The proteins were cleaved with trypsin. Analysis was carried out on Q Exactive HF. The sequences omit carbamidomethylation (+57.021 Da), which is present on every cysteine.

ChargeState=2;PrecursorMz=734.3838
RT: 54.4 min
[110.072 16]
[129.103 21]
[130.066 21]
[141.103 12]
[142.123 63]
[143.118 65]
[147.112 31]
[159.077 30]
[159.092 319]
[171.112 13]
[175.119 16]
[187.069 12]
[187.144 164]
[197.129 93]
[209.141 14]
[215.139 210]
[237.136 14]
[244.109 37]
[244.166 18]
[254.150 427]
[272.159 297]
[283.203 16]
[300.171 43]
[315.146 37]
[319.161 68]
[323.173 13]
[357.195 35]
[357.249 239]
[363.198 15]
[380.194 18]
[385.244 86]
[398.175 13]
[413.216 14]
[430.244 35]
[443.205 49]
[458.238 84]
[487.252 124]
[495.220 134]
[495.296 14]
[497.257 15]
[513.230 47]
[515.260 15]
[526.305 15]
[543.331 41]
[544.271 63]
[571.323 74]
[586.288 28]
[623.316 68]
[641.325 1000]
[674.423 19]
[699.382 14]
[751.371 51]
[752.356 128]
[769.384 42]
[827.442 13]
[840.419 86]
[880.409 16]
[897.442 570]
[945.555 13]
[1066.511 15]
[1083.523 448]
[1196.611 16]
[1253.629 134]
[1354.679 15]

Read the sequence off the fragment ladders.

The precursor at m/z 734.3838 with charge 2+ has a neutral mass of 1466.753 Da.

y-ion series, C-terminus onward, starting at 19.018 (water plus a proton):
y1 147.112: +128.094 = K
y3 319.161: +172.049 = a gap consistent with D + G
y5 487.252: +168.091 = a gap consistent with A + P
y6 544.271: +57.019 = G
y7 641.325: +97.054 = P
y8 769.384: +128.059 = Q
y9 840.419: +71.035 = A
y10 897.442: +57.023 = G
y11 1083.523: +186.081 = W
y12 1196.611: +113.088 = L/I
y13 1253.629: +57.018 = G
y14 1354.679: +101.050 = T
Difference between MH+ and the last y ion: 113.08 = L/I

Series: b; read from: N-terminus; start: a proton (1.007):
b2 215.139: +214.132 = a gap consistent with L/I + T
b3 272.159: +57.020 = G
b4 385.244: +113.085 = L/I
b5 571.323: +186.079 = W
b 699.382: +128.059 = a gap consistent with Q, or A + G
b 827.442: +128.060 = Q

These singly charged ions give only part of the sequence: LTGLWGAQPG<168.091><172.049>K. L stands for leucine or isoleucine, which have the same mass.

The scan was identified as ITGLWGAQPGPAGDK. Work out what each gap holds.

- PA: calculated 168.090, observed 168.091
- GD: calculated 172.048, observed 172.049
The whole peptide comes to 1466.752 Da, against 1466.753 measured.

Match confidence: 99%
Peak identities:
* 129.103 = y1-18
* 143.118 = internal GL-28
* 147.112 = y1
* 159.077 = internal TG
* 159.092 = Imm-W
* 171.112 = internal GL
* 187.144 = a2
* 197.129 = b2-18
* 215.139 = b2
* 244.109 = internal WG
* 244.166 = a3
* 254.150 = b3-18
* 272.159 = b3
* 300.171 = internal LW
* 315.146 = internal WGA
* 319.161 = y3
* 323.173 = internal PGPA
* 357.195 = internal GLW
* 357.249 = a4
* 380.194 = internal QPGP
* 385.244 = b4
* 443.205 = internal WGAQ
* 458.238 = internal TGLW
* 487.252 = y5
* 495.220 = internal PGPAGD
* 543.331 = a5
* 544.271 = y6
* 571.323 = b5
* 623.316 = y7-18
* 641.325 = y7
* 699.382 = b7
* 751.371 = y8-18
* 752.356 = y8-17
* 769.384 = y8
* 827.442 = b8
* 840.419 = y9
* 880.409 = y10-17
* 897.442 = y10
* 1083.523 = y11
* 1196.611 = y12
* 1253.629 = y13
* 1354.679 = y14